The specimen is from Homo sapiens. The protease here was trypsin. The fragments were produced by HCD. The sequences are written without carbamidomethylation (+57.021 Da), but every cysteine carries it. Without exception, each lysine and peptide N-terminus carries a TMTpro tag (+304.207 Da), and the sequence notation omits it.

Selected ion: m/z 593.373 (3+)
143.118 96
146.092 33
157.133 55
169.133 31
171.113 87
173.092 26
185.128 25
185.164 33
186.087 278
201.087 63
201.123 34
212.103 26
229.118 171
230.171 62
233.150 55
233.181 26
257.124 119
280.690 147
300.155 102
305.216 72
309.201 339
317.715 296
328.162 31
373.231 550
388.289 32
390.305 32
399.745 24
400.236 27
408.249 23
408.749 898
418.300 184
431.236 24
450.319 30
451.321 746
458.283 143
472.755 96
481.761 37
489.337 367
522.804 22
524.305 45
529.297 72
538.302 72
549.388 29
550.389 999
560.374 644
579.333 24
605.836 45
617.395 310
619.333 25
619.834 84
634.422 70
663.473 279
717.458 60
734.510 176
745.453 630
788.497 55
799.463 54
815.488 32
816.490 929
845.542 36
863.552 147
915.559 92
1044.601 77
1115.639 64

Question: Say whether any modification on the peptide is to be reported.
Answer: No modifications to list.

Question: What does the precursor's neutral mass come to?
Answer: 1777.097 Da, i.e. (m/z − 1.00728) × 3.

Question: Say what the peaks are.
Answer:
451.321 → y(1)
550.389 → y(2)
663.473 → y(3)
734.510 → y(4)
863.552 → y(5)
418.300 → b(1)
489.337 → b(2)
560.374 → b(3)
617.395 → b(4)
745.453 → b(5)
816.490 → b(6)
915.559 → b(7)
1044.601 → b(8)
1115.639 → b(9)
845.542 → y(5)-H2O
799.463 → b(6)-NH3
390.305 → a(1)
717.458 → a(5)
788.497 → a(6)
143.118 → int AV-CO
157.133 → int AI-CO
171.113 → int AV
173.092 → int EA-CO
185.128 → int AI
186.087 → int GQ
201.087 → int EA
201.123 → int VE-CO
229.118 → int VE
257.124 → int AGQ
300.155 → int AVE
328.162 → int AAGQ
305.216 → intact tag

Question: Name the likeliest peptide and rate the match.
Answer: IAAGQAVEAIVK 99%

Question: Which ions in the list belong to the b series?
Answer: b1, b2, b3, b4, b5, b6, b7, b8 and b9.

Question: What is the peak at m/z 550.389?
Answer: Ion y(2) is the peak at m/z 550.389: the last 2 residues (VK), charge 1+.

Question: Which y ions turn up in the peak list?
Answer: y1, y2, y3, y4 and y5.

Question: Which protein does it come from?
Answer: TATA-binding protein-associated factor 172 (BTAF1, O14981), residues 60 to 71.